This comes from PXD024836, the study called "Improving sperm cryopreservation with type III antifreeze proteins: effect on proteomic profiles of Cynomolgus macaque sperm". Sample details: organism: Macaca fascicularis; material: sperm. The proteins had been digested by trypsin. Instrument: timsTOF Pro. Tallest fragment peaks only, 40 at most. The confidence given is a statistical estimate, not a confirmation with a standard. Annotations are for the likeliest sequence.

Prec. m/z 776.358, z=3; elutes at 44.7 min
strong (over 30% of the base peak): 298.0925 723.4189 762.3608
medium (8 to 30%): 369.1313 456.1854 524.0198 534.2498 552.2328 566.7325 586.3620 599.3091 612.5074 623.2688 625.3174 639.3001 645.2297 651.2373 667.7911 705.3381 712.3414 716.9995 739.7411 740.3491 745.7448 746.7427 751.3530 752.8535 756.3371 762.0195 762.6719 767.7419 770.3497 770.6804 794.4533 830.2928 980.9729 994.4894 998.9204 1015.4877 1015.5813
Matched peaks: 586.3620: y6, 723.4189: y7, 794.4533: y8, 1015.4877: y17^2, 298.0925: b2, 369.1313: b3, 645.2297: b5, 770.3497: parent-H2O^3, 770.6804: parent-NH3^3
Ranked matches:
  C[Carbamidomethyl]HAFEK[Carbamyl]EWIEC[Carbamidomethyl]AHGIGAIR (unlikely)
Measured neutral mass: 2326.052 Da